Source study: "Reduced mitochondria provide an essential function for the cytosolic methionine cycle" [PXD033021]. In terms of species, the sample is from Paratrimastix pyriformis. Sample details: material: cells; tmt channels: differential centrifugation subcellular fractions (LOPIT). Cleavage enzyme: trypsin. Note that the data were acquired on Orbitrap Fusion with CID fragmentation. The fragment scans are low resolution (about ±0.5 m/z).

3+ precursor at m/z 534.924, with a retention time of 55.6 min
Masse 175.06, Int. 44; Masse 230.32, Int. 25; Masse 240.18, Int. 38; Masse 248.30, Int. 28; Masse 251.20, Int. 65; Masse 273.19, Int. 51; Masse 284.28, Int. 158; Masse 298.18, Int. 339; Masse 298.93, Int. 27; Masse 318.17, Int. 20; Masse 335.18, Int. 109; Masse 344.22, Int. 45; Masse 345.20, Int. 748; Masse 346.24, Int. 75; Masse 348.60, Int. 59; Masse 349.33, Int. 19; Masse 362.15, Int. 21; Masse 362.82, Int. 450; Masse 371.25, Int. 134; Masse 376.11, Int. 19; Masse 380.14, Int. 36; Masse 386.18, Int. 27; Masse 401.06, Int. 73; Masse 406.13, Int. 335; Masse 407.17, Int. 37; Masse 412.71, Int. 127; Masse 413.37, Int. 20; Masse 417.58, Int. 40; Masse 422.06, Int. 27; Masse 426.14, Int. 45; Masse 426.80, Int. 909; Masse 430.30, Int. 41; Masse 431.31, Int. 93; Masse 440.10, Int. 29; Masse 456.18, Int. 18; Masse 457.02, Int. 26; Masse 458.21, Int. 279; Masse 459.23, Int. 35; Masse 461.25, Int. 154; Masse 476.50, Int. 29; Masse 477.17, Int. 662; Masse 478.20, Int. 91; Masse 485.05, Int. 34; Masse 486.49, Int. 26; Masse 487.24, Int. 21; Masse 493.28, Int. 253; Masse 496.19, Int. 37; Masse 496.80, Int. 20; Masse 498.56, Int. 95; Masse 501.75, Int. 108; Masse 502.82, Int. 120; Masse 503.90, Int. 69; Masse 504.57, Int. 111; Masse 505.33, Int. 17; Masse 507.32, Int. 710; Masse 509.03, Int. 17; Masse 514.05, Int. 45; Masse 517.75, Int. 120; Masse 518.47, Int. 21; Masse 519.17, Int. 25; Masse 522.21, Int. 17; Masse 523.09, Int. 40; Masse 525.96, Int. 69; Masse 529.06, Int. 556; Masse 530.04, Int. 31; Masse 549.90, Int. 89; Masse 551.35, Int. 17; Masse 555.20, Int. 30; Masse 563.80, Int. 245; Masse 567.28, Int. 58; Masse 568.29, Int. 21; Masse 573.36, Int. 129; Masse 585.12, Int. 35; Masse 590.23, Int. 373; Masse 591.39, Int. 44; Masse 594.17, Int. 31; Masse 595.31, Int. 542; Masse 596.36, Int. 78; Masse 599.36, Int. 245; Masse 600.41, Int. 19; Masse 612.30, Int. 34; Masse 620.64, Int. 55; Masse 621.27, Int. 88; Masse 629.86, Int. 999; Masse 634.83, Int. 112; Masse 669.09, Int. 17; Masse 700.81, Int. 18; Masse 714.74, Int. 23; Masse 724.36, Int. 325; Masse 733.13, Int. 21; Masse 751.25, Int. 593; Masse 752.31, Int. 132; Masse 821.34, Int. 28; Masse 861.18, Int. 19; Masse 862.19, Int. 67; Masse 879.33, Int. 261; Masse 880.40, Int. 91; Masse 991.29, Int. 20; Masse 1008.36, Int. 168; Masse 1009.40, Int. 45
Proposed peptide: (tmt)-DIHEQ(deam)C(cam)LAAC(cam)R
Probability: 75%
Alternative assignments: none of these (prob. 25%)
Marked peaks:
175.06: y1
298.18: b3++
335.18: y2
345.20: b1
362.82: b4++
406.13: y3
407.17: y3 isotope
430.30: a2
458.21: b2
477.17: y4
478.20: y4 isotope
504.57: y8++
507.32: b6++
529.06: precursor-H2O+++
563.80: b7++
567.28: a3
573.36: y9++
590.23: y5
591.39: y5 isotope
595.31: b3
596.36: b3 isotope
599.36: b8++
621.27: y10-NH3++ or y10-H2O++
629.86: y10++
634.83: b9++
714.74: b10++
724.36: b4
879.33: y7
880.40: y7 isotope
1008.36: y8
1009.40: y8 isotope